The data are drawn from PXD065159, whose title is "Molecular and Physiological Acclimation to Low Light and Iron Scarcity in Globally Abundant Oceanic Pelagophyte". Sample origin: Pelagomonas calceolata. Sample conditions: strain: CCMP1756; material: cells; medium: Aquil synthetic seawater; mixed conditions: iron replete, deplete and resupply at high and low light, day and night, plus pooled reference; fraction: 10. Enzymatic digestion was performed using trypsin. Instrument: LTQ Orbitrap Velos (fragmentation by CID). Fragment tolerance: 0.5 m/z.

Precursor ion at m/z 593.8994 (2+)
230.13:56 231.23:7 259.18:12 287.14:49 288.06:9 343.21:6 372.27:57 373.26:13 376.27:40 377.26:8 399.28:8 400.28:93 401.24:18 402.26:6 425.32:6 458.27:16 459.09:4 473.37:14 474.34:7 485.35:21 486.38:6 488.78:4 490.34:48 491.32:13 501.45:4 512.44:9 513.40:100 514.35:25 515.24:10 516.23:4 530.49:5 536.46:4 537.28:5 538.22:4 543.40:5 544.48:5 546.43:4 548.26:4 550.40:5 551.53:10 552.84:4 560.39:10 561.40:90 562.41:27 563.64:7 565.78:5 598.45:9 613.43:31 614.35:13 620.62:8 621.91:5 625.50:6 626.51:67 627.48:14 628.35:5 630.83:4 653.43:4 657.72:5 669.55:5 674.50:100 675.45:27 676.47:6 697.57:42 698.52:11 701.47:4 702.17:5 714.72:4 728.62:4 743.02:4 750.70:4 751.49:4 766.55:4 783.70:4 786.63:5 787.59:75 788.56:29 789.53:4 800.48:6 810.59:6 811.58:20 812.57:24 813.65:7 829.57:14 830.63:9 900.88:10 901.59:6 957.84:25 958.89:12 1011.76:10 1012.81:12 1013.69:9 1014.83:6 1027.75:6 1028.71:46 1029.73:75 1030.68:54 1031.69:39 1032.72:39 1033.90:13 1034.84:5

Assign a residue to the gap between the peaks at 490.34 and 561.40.
They sit 71.06 apart, and that matches alanine (A) (residue mass 71.04).

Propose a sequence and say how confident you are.
[TMT6plex]-GIILANK[TMT6plex] (prob. 0.99)

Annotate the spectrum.
y1 376.27, y2 490.34, y3 561.40, y4 674.50, y5 787.59, b1 287.14, b2 400.28, b3 513.40, b4 626.51, b5 697.57, b6 811.58, y2-17 473.37, y3-18 543.40, a1 259.18, a2 372.27, a3 485.35, a4 598.45, a5 669.55, y1 13C 377.26, b2 13C 401.24, y2 13C 491.32, b3 13C 514.35, y3 13C 562.41, b4 13C 627.48, y4 13C 675.45, b5 13C 698.52, y5 13C 788.56

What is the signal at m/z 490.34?
Ion: y2. m/z: 490.34. Corresponds to the last 2 residues (NK), charge 1+.